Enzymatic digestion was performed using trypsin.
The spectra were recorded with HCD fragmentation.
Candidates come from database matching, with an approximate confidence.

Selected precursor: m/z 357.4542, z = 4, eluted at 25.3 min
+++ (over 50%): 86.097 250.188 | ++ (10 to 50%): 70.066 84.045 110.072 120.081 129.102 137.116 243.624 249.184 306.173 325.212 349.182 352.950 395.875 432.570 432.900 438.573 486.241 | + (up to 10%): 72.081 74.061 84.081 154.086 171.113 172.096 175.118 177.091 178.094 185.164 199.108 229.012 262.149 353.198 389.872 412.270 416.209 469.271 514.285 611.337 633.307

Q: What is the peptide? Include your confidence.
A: LKRPTPTFHSSR [secure, 99%]

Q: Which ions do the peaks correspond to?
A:
ion	m/z
imm(P)	70.066
imm(T)	74.061
imm(K-NH3)	84.081
imm(L/I)	86.097
imm(H)	110.072
imm(F)	120.081
internal PT-CO	171.113
y1	175.118
internal PT	199.108
y4^2	243.624
y2	262.149
y3	349.182
p-H2O^4	352.950
p-NH3^4	353.198
y10^3	395.875
y7^2	416.209
y11^3	438.573
y4	486.241
y5	633.307

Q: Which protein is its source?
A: Microtubule-actin cross-linking factor 1, isoforms 6/7 (MACF1, O94854), residues 3396 to 3407.

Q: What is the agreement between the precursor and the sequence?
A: The m/z calculates to 357.4533, so the error is +2.5 ppm.

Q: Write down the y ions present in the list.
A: y1, y2, y3, y4, y5, y7, y10 and y11.

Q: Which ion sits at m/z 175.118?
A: m/z 175.118 is y1: the last residue (R), charge 1+.